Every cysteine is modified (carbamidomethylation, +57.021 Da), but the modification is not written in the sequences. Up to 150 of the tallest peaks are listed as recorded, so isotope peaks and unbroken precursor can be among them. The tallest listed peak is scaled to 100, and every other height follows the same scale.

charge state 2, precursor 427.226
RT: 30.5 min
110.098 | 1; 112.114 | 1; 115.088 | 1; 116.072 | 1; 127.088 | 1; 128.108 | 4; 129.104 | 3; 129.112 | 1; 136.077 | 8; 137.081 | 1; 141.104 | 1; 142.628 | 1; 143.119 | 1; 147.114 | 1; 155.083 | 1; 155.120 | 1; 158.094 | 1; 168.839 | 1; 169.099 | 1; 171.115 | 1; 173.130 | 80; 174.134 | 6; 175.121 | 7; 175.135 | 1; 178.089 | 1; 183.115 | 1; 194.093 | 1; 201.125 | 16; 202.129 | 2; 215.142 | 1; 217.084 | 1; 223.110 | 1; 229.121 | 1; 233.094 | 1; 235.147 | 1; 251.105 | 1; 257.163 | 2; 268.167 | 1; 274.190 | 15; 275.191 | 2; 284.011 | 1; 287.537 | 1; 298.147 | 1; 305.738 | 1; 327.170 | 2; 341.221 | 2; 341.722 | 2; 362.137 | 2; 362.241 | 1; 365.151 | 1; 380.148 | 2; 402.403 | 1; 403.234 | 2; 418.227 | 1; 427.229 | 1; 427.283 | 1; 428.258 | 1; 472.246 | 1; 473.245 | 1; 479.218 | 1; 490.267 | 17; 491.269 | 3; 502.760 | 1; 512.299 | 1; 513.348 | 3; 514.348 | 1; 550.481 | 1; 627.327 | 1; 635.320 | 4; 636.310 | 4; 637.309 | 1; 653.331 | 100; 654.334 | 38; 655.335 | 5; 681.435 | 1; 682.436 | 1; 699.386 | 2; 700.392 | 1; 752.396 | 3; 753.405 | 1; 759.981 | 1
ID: TVYSEVR - 99%
PTMs: none; Chemical formula: C37H60N10O13; Calculated mass: 852.4341 Da; Matched intensity: 90%; Protein match: Platelet endothelial cell adhesion molecule (PECAM1, P16284); Protein's organism: Homo sapiens; Observed mass: 852.437 Da
Fragment matches: 136.077 (imm. Y), 137.081 (imm. Y M+1), 158.094 (y1-NH3+), 173.130 (a2+), 174.134 (a2+ M+1), 175.121 (y1+), 175.135 (a2+ M+2), 183.115 (b2-H2O+), 201.125 (b2+), 202.129 (b2+ M+1), 217.084 (internal-SE), 223.110 (internal-YS-CO), 229.121 (internal-EV), 233.094 (internal-YS-H2O), 251.105 (internal-YS), 257.163 (y2-NH3+), 274.190 (y2+), 275.191 (y2+ M+1), 327.170 (y5++), 362.137 (internal-YSE-H2O), 380.148 (internal-YSE), 403.234 (y3+), 418.227 (precursor-H2O++), 427.229 (precursor++), 479.218 (internal-VYSE), 490.267 (y4+), 491.269 (y4+ M+1), 635.320 (y5-H2O+), 636.310 (y5-NH3+), 637.309 (y5-NH3+ M+1), 653.331 (y5+), 654.334 (y5+ M+1), 655.335 (y5+ M+2), 752.396 (y6+), 753.405 (y6+ M+1)

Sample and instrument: Material from Homo sapiens was analysed. MS2 fragmentation method: HCD.